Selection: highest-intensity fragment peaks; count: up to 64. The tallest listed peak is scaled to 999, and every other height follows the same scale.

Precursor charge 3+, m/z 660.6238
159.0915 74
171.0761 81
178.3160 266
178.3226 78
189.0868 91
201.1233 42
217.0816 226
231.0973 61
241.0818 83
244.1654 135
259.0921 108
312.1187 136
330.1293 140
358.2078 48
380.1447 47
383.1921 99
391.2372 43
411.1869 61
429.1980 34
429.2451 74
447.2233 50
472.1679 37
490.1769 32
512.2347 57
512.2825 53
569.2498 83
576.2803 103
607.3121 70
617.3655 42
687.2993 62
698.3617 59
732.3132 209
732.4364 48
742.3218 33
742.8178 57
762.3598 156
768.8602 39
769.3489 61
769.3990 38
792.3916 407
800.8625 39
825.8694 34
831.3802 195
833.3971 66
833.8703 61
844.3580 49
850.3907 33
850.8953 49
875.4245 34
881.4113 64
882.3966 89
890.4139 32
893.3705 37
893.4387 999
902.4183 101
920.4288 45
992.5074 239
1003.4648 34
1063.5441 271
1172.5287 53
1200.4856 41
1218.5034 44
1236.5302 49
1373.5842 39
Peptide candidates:
* TDYVQHSNDSAWM[Oxidation]ANPK (0.99)
Calculated monoisotopic mass: 1978.8479 Da
Mass error: +0.8 ppm
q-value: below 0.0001
Peak assignments: 159.0915 = imm(W), 189.0868 = a2, 217.0816 = b2, 244.1654 = y2, 358.2078 = y3, 380.1447 = b3, 429.2451 = y4, 512.2825 = y5-CH4SO, 576.2803 = y5, 687.2993 = y12(2+), 698.3617 = y6-CH4SO, 742.3218 = y13-H2O(2+), 742.8178 = y13-NH3(2+), 762.3598 = y6, 768.8602 = y14-CH4SO(2+), 769.3990 = y7-CH4SO, 800.8625 = y14(2+), 833.3971 = y7, 850.3907 = y15-CH4SO(2+), 850.8953 = y15-CH4SO(2+) isotope, 882.3966 = y15(2+), 902.4183 = y8-H2O, 920.4288 = y8, 1172.5287 = y11-CH4SO, 1200.4856 = b11-H2O, 1218.5034 = b11, 1236.5302 = y11, 1373.5842 = y12
Likely also present: EEAVTGQSEMLK, 2+, precursor 661.32. Ions: 259.0921 = b2, 330.1293 = b3, 391.2372 = y3, 429.1980 = b4, 607.3121 = y5, 792.3916 = y7, 893.4387 = y8, 992.5074 = y9, 1063.5441 = y10

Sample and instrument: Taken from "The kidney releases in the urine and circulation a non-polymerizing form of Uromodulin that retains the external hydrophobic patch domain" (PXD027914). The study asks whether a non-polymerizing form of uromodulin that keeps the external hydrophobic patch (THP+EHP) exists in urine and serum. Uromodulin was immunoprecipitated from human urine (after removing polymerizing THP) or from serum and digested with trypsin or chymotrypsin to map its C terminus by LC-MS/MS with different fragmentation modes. Sample details: organism: Homo sapiens; method: Orbitrap Fusion Lumos, trypsin digest, EThcD. The sample was digested using trypsin. Tandem mass spectra were obtained by HCD.